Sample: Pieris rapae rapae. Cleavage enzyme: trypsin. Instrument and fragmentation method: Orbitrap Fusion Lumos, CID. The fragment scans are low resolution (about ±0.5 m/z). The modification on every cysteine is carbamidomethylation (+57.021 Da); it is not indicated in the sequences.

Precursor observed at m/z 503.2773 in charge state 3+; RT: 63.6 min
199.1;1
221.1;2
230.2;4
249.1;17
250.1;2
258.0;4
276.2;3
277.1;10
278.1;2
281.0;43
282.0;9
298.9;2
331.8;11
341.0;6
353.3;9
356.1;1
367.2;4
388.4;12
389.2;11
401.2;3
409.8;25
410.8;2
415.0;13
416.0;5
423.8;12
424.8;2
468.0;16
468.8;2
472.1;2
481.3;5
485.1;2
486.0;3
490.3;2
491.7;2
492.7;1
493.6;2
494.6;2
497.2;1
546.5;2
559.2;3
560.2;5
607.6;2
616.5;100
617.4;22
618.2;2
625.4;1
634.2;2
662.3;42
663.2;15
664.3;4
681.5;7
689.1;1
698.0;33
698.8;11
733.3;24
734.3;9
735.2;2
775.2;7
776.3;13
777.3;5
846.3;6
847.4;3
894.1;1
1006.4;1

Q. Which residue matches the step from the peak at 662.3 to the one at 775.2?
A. The observed gap, 112.9, agrees with the residue mass of leucine or isoleucine (L/I), 113.1.

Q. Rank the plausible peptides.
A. LYNKDVICIIEK [confident, 99%]

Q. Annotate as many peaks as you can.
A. y2 (276.2) | y5 (662.3) | y5²⁺ (331.8) | y6 (775.2) | y6²⁺ (388.4) | y9²⁺ (559.2) | y10²⁺ (616.5) | y11²⁺ (698.0) | b2 (277.1) | b6 (733.3) | b6²⁺ (367.2) | b7 (846.3) | b7²⁺ (423.8) | b8 (1006.4) | b9²⁺ (560.2) | b11²⁺ (681.5) | y2-H2O (258.0) | a2 (249.1) | y5 M+1 (663.2) | b6 M+1 (734.3) | b7 M+1 (847.4)

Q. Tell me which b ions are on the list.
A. b2, b6, b7, b8, b9 and b11.

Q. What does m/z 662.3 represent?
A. Identity of m/z 662.3: y5 - the last 5 residues (CIIEK), charge 1+.

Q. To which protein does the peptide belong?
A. Seminal fluid protein HACP030 (PMACD_LOCUS2189, A0A821MYR3, Pieris macdunnoughi), residues 18 to 29.

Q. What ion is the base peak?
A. The signal at m/z 616.5 corresponds to y10²⁺, namely the last 10 residues (NKDVICIIEK), charge 2+.